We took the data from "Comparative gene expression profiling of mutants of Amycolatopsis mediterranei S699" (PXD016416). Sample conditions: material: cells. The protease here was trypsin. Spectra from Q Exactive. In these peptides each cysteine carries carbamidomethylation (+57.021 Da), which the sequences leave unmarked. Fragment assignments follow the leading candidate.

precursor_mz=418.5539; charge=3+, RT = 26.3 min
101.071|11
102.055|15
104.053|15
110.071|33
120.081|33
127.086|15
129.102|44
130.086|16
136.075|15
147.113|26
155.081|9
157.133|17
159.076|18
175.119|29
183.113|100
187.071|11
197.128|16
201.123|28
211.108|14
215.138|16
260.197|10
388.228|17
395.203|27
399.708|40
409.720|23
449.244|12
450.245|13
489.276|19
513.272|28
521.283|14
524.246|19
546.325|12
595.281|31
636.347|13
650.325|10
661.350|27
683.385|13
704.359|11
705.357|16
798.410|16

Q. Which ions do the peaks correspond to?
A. a1+ 102.055 | immonium H 110.071 | y1-H2O+ 129.102 | y1-NH3+ 130.086 | y1+ 147.113 | a2+ 201.123 | b2-H2O+ 211.108 | y2+ 260.197 | y8++ 399.708 | y9++ 449.244 | y11++ 513.272 | y6+ 546.325 | y7+ 661.350 | y8+ 798.410

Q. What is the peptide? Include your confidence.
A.
- EVGAVHDAGGTLK | 99%

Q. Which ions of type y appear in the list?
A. y1, y2, y6, y7, y8, y9 and y11.

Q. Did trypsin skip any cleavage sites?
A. None present.

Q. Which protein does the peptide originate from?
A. Beta-lactamase class B (RAM_26765, A0A9R0UAN3), residues 250 to 262.

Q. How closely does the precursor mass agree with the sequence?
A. From the calculated m/z, 418.5543, an error of -1.0 ppm follows.